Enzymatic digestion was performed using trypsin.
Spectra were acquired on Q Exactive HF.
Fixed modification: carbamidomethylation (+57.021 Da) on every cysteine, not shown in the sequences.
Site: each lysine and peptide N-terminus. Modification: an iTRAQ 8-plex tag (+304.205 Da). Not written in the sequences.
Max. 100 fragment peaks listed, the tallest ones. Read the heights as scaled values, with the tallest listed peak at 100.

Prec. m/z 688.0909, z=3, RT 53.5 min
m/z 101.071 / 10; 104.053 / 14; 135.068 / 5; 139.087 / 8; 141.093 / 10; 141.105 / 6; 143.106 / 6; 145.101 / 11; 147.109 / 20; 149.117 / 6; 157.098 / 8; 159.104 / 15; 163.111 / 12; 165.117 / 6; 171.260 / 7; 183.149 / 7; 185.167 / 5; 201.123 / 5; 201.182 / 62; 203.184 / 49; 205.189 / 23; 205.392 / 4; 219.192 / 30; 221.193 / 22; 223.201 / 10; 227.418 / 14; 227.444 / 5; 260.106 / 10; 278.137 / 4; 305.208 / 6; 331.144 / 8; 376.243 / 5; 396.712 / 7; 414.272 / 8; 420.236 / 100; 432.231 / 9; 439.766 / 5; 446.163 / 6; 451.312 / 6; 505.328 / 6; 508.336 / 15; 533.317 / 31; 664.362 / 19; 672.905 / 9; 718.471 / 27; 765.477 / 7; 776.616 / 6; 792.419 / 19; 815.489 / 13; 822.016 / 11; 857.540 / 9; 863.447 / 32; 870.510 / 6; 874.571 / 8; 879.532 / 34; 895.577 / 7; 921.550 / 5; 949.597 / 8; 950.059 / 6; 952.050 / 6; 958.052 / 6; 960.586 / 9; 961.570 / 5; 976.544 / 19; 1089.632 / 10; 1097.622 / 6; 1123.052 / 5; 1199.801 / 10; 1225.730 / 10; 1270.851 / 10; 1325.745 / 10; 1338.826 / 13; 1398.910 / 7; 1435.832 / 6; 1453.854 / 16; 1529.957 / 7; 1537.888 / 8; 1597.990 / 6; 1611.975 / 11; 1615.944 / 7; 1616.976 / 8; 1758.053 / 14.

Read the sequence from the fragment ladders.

Neutral precursor mass: 2061.251 Da, from m/z 688.0909 at charge 3+.

y ladder, read from the C-terminal end, beginning with water plus a proton (19.018):
y1 451.312: +432.294 = K(+304.21)
y2 508.336: +57.024 = G
y4 718.471: +210.135 = a gap that fits L/I + P (order open)
y5 874.571: +156.100 = R
y? 1199.801: +325.230 = an unresolved gap
y? 1270.851: +71.050 = A
y? 1398.910: +128.059 = Q
y? 1529.957: +131.047 = M
What remains between the final y ion and the whole peptide (MH+)? 532.30 = a gap that fits D + L/I, or E + V, or M + P, or N + N, after taking off the terminal +304.21 (order open)

b series | from N-terminus | start H+ (1.007):
b1 420.236: +419.229 = D with the terminal +304.21
b2 533.317: +113.081 = L/I
b3 664.362: +131.045 = M
b4 792.419: +128.057 = Q
b5 863.447: +71.028 = A
b6 976.544: +113.097 = L/I
b7 1089.632: +113.088 = L/I
b? 1611.975: +522.343 = an unresolved gap
The gap from the last b ion to the whole peptide (MH+, less water) is 432.27, which corresponds to K(+304.21)

Joining the ladders at b 1089.632 and y 874.571: 99.06 = V

What the steps support is DLMQALLVR[210.135 Da]GK; they leave the rest open. Each L may be isoleucine.

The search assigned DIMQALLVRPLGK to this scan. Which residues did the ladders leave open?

Gap 210.135 -> PL (210.137)
The peptide's calculated mass is 2061.259 Da.

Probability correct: 99%
Labelled peaks: 101.071 -> immonium Q | 104.053 -> immonium M | 305.208 -> whole tag | 331.144 -> internal MQA | 420.236 -> b1 | 451.312 -> y1 | 505.328 -> a2 | 508.336 -> y2 | 533.317 -> b2 | 664.362 -> b3 | 672.905 -> b9++ | 718.471 -> y4 | 765.477 -> y11++ | 792.419 -> b4 | 822.016 -> y12++ | 857.540 -> y5-NH3 | 863.447 -> b5 | 874.571 -> y5 | 976.544 -> b6 | 1089.632 -> b7 | 1199.801 -> y8 | 1270.851 -> y9 | 1398.910 -> y10 | 1529.957 -> y11 | 1537.888 -> b11-NH3 | 1611.975 -> b12